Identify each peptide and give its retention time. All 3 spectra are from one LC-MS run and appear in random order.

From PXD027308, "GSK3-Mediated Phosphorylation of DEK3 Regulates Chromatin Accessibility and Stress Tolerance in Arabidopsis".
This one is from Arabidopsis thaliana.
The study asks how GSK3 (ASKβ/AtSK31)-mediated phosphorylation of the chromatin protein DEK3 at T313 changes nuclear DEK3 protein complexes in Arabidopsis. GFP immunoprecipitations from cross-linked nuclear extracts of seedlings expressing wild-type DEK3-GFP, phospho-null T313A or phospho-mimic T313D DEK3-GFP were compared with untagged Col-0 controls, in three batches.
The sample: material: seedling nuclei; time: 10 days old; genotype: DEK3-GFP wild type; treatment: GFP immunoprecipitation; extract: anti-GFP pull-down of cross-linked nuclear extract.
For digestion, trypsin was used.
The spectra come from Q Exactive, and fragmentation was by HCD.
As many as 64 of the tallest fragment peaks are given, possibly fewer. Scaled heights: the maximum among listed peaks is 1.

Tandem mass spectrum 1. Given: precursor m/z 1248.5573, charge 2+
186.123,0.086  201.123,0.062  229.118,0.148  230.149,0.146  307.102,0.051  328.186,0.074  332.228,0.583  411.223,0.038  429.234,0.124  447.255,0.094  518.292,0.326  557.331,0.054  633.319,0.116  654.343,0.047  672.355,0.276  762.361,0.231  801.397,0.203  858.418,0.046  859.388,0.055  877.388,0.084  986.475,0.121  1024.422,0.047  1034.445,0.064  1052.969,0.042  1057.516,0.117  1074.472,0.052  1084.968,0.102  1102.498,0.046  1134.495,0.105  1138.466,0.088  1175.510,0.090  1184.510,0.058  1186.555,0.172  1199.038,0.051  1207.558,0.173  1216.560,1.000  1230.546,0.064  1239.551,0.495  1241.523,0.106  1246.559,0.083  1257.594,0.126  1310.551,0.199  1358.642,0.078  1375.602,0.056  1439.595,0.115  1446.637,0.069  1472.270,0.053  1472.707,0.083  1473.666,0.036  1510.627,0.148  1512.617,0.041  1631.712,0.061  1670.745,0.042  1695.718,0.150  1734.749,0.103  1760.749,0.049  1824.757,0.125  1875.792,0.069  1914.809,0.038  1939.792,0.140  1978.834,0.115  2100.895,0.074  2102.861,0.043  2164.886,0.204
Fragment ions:
mz,ion
1216.560,parent-64^2
332.228,y3
1239.551,parent-18^2
518.292,y5
672.355,b6
762.361,y7
2164.886,b20
801.397,b7
1310.551,y12
1186.555,b11
1695.718,y16
229.118,b2
1510.627,y14
230.149,internal-TK
1939.792,y18
1257.594,b12
1824.757,y17
429.234,b4
986.475,b9
1057.516,b10
633.319,y6
1439.595,y13
1134.495,y21^2
1734.749,b16
1084.968,y20^2
447.255,y4
1175.510,b22^2
1138.466,y10
186.123,internal-GK
877.388,y8
1246.559,y12-64
1358.642,b13
2100.895,b20-64
328.186,b3
1875.792,y18-64
1446.637,y14-64
1034.445,y19^2
201.123,a2
1631.712,y16-64
1375.602,y13-64
557.331,b5
1074.472,y10-64
1760.749,y17-64
654.343,b6-18
1024.422,y9
1102.498,y21-64^2
858.418,b8
1052.969,y20-64^2
1670.745,b16-64
1914.809,b18-64
411.223,b4-18
Match: VEVTKDEGQAEATNM[Oxidation]DEDADGKK
Confidence: 0.99
Alternative assignments: none close
Eluted at 39.2 min

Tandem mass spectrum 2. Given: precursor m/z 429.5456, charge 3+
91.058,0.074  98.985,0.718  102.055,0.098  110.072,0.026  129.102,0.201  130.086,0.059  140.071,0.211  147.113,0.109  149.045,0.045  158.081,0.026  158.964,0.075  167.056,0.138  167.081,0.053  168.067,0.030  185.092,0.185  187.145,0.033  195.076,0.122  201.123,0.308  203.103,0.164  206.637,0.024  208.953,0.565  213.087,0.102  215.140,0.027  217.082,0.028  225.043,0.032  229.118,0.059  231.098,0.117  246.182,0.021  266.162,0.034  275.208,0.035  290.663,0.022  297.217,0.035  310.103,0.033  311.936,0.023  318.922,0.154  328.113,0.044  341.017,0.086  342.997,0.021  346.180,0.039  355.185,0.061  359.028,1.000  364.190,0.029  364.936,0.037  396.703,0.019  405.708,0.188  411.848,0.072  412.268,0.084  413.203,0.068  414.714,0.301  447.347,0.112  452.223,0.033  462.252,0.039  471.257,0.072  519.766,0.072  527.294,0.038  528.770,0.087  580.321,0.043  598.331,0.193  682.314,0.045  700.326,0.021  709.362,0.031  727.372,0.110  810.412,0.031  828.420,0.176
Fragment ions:
mz,ion
414.714,y7^2
129.102,y1-18
598.331,y5
405.708,y7-18^2
828.420,y7
203.103,a2
231.098,b2
727.372,y6
147.113,y1
213.087,b2-18
102.055,a1
528.770,y9^2
412.268,y3
519.766,y9-18^2
471.257,y8^2
355.185,y6-18^2
130.086,y1-17
328.113,b3-18
580.321,y5-18
462.252,y8-18^2
527.294,y4
275.208,y2
452.223,internal-ADHK
709.362,y6-18
810.412,y7-18
364.190,y6^2
110.072,immonium H
206.637,y3^2
290.663,y5-18^2
Match: ETDITEADHKK
Confidence: 0.99
Alternative assignments: none close
Eluted at 17.6 min

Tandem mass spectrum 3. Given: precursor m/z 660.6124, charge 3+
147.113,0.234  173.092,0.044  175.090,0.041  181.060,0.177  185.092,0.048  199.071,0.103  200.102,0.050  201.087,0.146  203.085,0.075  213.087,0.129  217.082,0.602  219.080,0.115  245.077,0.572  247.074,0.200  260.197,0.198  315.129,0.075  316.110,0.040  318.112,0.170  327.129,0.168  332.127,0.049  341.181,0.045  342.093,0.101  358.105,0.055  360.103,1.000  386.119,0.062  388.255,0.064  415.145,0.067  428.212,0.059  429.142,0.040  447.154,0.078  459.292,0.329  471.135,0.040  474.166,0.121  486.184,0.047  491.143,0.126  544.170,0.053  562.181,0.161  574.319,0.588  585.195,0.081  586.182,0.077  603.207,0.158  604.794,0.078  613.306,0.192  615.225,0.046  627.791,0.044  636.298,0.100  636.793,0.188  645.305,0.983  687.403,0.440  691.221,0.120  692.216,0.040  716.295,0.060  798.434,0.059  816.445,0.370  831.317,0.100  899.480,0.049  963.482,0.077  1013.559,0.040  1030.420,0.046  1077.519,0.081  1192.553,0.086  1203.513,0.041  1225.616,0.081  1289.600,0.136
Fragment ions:
mz,ion
360.103,b3
645.305,y11^2
217.082,a2
574.319,y5
245.077,b2
687.403,y6
816.445,y7
459.292,y4
147.113,y1
247.074,internal-DM
260.197,y2
613.306,y11-64^2
636.793,y11-17^2
318.112,internal-DMA
327.129,internal-PDN
562.181,b5
603.207,internal-PDNM[Oxidation]E
201.087,internal-AE
1289.600,y11
213.087,internal-PD
491.143,b4
474.166,internal-PDNM[Oxidation]
691.221,b6
219.080,internal-DM-28
342.093,b3-18
636.298,y11-18^2
1192.553,y10
1077.519,y9
447.154,internal-EDMA
963.482,y8
315.129,internal-DAQ
203.085,internal-MA
388.255,y3
716.295,internal-PDNM[Oxidation]EI
428.212,internal-IDAQ
798.434,y7-18
544.170,b5-18
200.102,internal-AQ
899.480,y8-64
332.127,internal-MAE
185.092,internal-PD-28
173.092,internal-AE-28
175.090,internal-MA-28
Match: DEDMAEPDNM[Oxidation]EIDAQIK
Confidence: 0.99
Alternative assignments: none close
Eluted at 102.2 min